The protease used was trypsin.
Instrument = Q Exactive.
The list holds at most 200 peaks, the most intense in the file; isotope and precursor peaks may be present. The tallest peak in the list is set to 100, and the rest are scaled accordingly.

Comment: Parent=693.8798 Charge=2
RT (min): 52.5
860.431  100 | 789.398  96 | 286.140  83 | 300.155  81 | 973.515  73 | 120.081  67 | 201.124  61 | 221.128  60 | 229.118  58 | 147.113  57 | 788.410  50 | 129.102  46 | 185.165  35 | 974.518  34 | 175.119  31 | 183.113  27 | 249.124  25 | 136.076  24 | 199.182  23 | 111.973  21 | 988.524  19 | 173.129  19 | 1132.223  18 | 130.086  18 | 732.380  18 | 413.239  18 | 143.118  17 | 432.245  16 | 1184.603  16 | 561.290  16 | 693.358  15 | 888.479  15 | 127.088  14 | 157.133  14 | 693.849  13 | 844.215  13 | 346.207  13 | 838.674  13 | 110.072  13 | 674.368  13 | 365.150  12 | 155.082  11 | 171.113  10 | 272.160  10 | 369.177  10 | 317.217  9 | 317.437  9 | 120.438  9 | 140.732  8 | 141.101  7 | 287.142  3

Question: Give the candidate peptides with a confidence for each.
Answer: {"IDGLTVNLEDGIK": 0.99}

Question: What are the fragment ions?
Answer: y1-H2O at 129.102, y1-NH3 at 130.086, y1 at 147.113, a2 at 201.124, b2 at 229.118, int GLT at 272.160, b3 at 286.140, b3 M+1 at 287.142, y3 at 317.217, y4 at 432.245, y5 at 561.290, y6 at 674.368, y7 at 788.410, y9 at 988.524

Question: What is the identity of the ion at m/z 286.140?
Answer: The peak at m/z 286.140 comes from b3, that is, the first 3 residues (IDG), charge 1+.

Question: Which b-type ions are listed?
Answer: b2 and b3.

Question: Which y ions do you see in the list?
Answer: y1, y3, y4, y5, y6, y7 and y9.

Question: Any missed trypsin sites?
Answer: None.